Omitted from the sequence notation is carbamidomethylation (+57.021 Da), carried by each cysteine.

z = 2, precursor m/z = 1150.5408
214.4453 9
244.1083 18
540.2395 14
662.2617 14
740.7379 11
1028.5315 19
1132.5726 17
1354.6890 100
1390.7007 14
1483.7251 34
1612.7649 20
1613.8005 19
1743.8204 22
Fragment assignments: y12 (1354.6890); y13 (1483.7251); y15 (1743.8204); y14 (1612.7649); y9 (1028.5315); b2 (244.1083)
Suggested sequence: GWLEAMEEPTQTGSNLHMLR, probability 90%
Theoretical neutral mass: 2299.0725 Da
Error: -2.4 ppm
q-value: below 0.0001
Species: Homo sapiens
Residues whose order the peaks leave open: G1-W2, L3-A5, P9-Q11, T12-R20

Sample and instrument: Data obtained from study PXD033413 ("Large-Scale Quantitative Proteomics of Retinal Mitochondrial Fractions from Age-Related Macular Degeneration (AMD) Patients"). Material from Homo sapiens was analysed. The proteins had been digested by trypsin. The measurements were made on Orbitrap Fusion Lumos.